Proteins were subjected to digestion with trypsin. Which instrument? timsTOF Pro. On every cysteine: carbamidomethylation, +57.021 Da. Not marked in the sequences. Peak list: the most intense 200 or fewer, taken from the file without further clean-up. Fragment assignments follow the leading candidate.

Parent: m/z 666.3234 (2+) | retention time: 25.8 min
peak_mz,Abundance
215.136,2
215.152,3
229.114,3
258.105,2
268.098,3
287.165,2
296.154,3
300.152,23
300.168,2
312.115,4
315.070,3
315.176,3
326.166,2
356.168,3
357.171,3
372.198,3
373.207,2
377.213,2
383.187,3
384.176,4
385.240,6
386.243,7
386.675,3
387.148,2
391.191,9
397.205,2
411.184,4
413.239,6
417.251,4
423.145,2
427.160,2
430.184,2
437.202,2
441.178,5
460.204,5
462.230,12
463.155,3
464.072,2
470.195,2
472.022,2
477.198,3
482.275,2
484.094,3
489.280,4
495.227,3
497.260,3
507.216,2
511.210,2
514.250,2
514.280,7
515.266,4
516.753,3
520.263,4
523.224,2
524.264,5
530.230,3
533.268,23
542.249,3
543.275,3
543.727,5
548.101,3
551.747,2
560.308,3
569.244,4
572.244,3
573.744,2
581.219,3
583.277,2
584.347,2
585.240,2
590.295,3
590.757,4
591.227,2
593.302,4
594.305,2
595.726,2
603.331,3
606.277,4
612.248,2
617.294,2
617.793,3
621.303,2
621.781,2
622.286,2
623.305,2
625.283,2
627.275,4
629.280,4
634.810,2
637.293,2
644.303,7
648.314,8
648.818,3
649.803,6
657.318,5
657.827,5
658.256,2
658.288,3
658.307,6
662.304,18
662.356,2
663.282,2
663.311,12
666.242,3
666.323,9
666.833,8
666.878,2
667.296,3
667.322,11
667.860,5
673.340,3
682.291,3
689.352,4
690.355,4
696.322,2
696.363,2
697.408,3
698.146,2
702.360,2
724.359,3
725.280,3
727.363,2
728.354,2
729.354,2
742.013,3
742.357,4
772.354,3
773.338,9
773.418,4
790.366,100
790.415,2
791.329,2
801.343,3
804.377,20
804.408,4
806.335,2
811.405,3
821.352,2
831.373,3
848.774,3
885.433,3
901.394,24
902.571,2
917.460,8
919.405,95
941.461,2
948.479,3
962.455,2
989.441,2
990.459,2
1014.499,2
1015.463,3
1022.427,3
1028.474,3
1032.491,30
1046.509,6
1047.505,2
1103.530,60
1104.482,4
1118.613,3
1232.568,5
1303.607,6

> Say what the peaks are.
229.114 b2
258.105 int. EQ
300.152 b3
385.240 a4
386.675 y7-H2O(2+)
387.148 int. EQE
391.191 y3
413.239 b4
460.204 y8(2+)
462.230 y4
515.266 y5-H2O
516.753 y9(2+)
524.264 b5-H2O
533.268 y5
543.275 y10-H2O(2+)
644.303 y6-H2O
657.318 precursor-H2O(2+)
662.304 y6
663.311 y6 13C
666.323 precursor(2+)
772.354 y7-H2O
773.338 y7-NH3
790.366 y7
901.394 y8-H2O
919.405 y8
941.461 b9
1014.499 y9-H2O
1015.463 y9-NH3
1028.474 b10
1032.491 y9
1103.530 y10
1232.568 y11

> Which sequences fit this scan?
VEALEQEAASER
Chance of being right: 99%

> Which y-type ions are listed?
y3, y4, y5, y6, y7, y8, y9, y10 and y11.